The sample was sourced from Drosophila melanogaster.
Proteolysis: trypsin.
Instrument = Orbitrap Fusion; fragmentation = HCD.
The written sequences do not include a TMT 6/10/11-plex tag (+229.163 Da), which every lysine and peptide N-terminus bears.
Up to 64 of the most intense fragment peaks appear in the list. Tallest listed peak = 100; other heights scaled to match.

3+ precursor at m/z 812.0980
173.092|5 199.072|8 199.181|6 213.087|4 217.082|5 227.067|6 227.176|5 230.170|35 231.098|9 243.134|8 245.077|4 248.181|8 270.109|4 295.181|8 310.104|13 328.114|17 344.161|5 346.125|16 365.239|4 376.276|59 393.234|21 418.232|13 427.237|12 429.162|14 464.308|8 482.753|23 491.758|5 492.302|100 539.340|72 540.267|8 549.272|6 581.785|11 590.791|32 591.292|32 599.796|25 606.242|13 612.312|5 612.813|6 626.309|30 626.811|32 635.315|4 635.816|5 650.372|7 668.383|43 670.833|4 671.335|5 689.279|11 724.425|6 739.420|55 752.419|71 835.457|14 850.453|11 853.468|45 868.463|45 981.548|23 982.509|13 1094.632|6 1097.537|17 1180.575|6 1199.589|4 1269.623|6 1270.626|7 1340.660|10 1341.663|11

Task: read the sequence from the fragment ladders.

The precursor is at m/z 812.0980, its charge is 3+, and its neutral mass is 2433.272 Da.

y series, C-terminal residue first, counted from water plus a proton (19.018):
y1 376.276: +357.258 = K(+229.16)
y2 539.340: +163.064 = Y
y3 668.383: +129.043 = E
y4 739.420: +71.037 = A
y5 868.463: +129.043 = E
y6 981.548: +113.085 = L/I
y7 1094.632: +113.084 = L/I
Going from the last y ion to the whole peptide (MH+): 1339.65 = a gap, not read here

The b series goes from the N-terminus, and its starting value is a proton (1.007):
b1 393.234: +392.227 = Y with the terminal +229.16
b2 492.302: +99.068 = V
b4 752.419: +260.117 = perhaps L/I + M(+15.99), or P + Y (order unknown)
b5 853.468: +101.049 = T
b6 982.509: +129.041 = E
b7 1097.537: +115.028 = D
b9 1269.623: +172.086 = perhaps A + T (order unknown)
b10 1340.660: +71.037 = A

Result: YV[gap 260.117]TED[gap 172.086]ALLEAEYK, incomplete where a mass is shown. L stands for leucine or isoleucine, which have the same mass.

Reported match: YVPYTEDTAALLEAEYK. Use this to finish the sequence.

260.117: PY, 260.116 by calculation
172.086: TA, 172.085 by calculation
Its calculated mass is 2433.272 Da, and the precursor gives 2433.272.

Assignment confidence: 99%
Matched peaks: 173.092 int TA, 199.072 int DT-H2O, 199.181 int LL-CO, 213.087 int TE-H2O, 217.082 int DT, 227.067 int ED-H2O, 227.176 int LL, 230.170 intact tag, 231.098 int TE, 243.134 int LE, 245.077 int ED, 328.114 int TED-H2O, 346.125 int TED, 365.239 a1, 376.276 y1, 393.234 b1, 464.308 a2, 492.302 b2, 539.340 y2, 606.242 int PYTED, 650.372 y3-H2O, 668.383 y3, 724.425 a4, 739.420 y4, 752.419 b4, 835.457 b5-H2O, 850.453 y5-H2O, 853.468 b5, 868.463 y5, 981.548 y6, 982.509 b6, 1094.632 y7, 1097.537 b7, 1180.575 b8-H2O, 1269.623 b9, 1270.626 b9 13C, 1340.660 b10, 1341.663 b10 13C